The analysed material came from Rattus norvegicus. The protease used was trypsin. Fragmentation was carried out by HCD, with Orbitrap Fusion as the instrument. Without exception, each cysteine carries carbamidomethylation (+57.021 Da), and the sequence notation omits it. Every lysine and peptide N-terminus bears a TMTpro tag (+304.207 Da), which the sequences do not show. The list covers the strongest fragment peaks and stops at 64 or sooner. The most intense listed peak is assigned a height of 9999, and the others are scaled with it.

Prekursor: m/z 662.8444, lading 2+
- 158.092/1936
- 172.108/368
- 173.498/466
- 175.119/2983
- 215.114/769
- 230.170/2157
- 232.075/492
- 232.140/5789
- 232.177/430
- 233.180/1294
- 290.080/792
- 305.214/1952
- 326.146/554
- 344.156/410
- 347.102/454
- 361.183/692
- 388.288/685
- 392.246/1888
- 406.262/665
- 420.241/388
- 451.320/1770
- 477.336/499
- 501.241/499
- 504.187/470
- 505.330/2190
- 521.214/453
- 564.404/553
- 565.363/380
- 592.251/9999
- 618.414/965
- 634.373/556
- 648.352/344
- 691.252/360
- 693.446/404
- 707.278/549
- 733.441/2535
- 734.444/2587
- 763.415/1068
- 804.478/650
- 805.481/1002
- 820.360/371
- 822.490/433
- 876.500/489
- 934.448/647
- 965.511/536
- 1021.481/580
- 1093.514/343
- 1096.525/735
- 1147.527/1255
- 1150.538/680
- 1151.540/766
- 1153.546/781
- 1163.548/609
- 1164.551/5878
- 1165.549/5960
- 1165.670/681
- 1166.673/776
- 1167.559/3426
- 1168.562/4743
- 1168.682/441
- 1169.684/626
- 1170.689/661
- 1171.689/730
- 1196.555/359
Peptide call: SLLDACEGR
ID confidence: 99%
Formula: C48[13C]7H94N14[15N]2O19S; Mass error: -2.6 ppm; Bond coverage: 8 of 8; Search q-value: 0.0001; Order not fixed by the main ion series: none
Assignments:
  592.251 y5
  232.140 y2
  175.119 y1
  733.441 b4
  505.330 b2
  305.214 intact tag
  158.092 y1-NH3
  392.246 b1
  618.414 b3
  215.114 y2-NH3
  361.183 y3
  804.478 b5
  707.278 y6
  477.336 a2
  504.187 y4-NH3
  347.102 int. DAC
  521.214 y4
  344.156 y3-NH3
  820.360 y7